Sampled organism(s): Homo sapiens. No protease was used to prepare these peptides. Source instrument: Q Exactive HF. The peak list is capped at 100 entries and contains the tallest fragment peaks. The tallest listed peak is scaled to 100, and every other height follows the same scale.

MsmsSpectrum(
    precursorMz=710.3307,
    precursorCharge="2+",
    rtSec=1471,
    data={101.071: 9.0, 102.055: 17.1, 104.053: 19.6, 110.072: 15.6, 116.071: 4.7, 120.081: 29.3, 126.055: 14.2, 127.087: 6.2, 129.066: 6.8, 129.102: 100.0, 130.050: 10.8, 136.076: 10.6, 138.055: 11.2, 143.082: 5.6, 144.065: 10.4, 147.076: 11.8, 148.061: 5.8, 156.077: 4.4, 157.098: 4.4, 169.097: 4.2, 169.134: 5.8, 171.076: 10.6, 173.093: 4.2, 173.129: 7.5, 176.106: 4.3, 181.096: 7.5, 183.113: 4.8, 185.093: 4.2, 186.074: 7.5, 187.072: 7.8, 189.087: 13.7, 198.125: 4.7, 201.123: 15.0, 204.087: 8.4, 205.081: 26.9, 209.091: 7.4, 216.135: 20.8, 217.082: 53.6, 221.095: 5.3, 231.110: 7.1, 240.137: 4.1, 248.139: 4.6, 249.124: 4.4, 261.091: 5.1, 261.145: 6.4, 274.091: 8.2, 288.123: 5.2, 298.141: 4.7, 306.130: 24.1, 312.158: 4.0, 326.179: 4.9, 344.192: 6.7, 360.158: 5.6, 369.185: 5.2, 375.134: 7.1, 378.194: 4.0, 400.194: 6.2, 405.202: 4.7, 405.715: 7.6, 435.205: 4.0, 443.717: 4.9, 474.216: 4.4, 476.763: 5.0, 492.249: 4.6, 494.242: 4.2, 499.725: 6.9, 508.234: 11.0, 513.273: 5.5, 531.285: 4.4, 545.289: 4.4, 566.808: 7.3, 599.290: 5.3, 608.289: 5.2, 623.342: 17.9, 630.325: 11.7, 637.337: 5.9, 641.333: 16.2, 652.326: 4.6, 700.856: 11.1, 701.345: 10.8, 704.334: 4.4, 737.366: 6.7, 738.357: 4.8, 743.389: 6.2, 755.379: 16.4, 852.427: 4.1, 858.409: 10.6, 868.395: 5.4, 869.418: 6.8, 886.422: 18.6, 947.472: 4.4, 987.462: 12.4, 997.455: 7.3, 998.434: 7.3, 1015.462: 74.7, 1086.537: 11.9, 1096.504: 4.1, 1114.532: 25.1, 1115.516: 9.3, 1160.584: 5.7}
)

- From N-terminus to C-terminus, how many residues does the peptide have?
  The peptide is 12 residues long.

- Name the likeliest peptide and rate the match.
  - ENRLQNMEVTDA (99%)

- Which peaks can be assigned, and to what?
  101.071 -> imm(Q) | 102.055 -> a1 | 104.053 -> imm(M) | 187.072 -> y2-18 | 205.081 -> y2 | 288.123 -> y3-18 | 306.130 -> y3 | 360.158 -> int. MEV | 369.185 -> b6-18^2 | 375.134 -> int. NME | 378.194 -> b6^2 | 400.194 -> b3 | 405.202 -> y4 | 435.205 -> b7-17^2 | 443.717 -> b7^2 | 499.725 -> b8-17^2 | 508.234 -> b8^2 | 513.273 -> b4 | 599.290 -> b10-18^2 | 608.289 -> b10^2 | 641.333 -> b5 | 737.366 -> b6-18 | 738.357 -> b6-17 | 755.379 -> b6 | 868.395 -> b7-18 | 886.422 -> b7 | 987.462 -> a8 | 997.455 -> b8-18 | 998.434 -> b8-17 | 1015.462 -> b8 | 1086.537 -> a9 | 1096.504 -> b9-18 | 1114.532 -> b9

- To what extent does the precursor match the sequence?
  The calculated m/z equals 710.3303; accordingly, the error equals +0.6 ppm.